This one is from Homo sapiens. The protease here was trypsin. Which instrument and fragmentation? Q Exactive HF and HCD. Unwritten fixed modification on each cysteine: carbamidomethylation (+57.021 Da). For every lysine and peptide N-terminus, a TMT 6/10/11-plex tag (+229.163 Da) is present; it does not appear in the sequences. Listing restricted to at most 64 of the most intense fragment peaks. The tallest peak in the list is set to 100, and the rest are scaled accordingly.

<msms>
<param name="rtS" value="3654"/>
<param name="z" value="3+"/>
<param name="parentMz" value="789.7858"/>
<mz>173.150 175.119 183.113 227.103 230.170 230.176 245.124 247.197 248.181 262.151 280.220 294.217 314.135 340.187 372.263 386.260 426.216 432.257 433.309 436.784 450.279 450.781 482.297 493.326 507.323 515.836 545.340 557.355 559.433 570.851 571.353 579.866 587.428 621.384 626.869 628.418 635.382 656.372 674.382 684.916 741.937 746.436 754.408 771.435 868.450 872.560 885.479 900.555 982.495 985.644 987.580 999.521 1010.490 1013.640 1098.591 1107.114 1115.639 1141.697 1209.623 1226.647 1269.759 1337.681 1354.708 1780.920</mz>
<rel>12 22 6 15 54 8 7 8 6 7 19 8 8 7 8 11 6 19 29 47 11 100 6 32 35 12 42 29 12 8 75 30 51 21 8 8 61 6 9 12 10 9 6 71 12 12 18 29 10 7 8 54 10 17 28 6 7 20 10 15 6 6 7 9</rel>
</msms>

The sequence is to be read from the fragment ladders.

The 3+ precursor ion, m/z 789.7858, has neutral mass 2366.336 Da.

y ladder, starting at 19.018 for water plus a proton, read from the C-terminus:
y1 175.119: +156.101 = R
y2 262.151: +87.032 = S
y4 432.257: +170.106 = a gap that may be A + V, or G + L/I (this step gives no order)
y5 545.340: +113.083 = L/I
y6 674.382: +129.042 = E
y7 771.435: +97.053 = P
y8 885.479: +114.044 = N
y9 999.521: +114.042 = N
y10 1098.591: +99.070 = V
y11 1226.647: +128.056 = Q
y12 1354.708: +128.061 = Q
y(n) 1780.920: +426.212 = residues left unassigned
End of the y ladder to MH+: 586.42 = K(+229.16) with the terminal +229.16

The b series goes from the N-terminus, and its starting value is a proton (1.007):
b1 587.428: +586.421 = K(+229.16) with the terminal +229.16
b(n) 900.555: +313.127 = residues left unassigned
b(n) 1013.640: +113.085 = L/I
b(n) 1141.697: +128.057 = Q
b(n) 1269.759: +128.062 = Q

So far the sequence reads K[313.127 Da]LQQVNNPEL[170.106 Da]SR, with masses in place of the unread parts. Each L may be isoleucine.

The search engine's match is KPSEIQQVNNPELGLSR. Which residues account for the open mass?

313.127 Da is PSE, whose residues add up to 313.127.
170.106 Da is GL, whose residues add up to 170.106.
Total: 2366.332 Da calculated, 2366.336 Da from the precursor.

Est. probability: 99%
Interpreted peaks: 450.781 (b4++), 571.353 (b6++), 771.435 (y7), 635.382 (b7++), 999.521 (y9), 230.170 (whole tag), 587.428 (b1), 545.340 (y5), 507.323 (b5++), 900.555 (b4), 1098.591 (y10), 175.119 (y1), 1141.697 (b6), 432.257 (y4), 885.479 (y8), 1013.640 (b5), 1226.647 (y11), 227.103 (PE internal), 559.433 (a1), 872.560 (a4), 684.916 (b8++), 868.450 (y8-NH3), 386.260 (b3++), 982.495 (y9-NH3), 741.937 (b9++), 1209.623 (y11-NH3), 1780.920 (y16), 674.382 (y6), 626.869 (b7-NH3++), 314.135 (PSE internal), 294.217 (b1++), 245.124 (y2-NH3), 985.644 (a5), 1354.708 (y12), 340.187 (PEL internal), 262.151 (y2), 754.408 (y7-NH3), 1337.681 (y12-NH3), 1269.759 (b7), 656.372 (y6-H2O)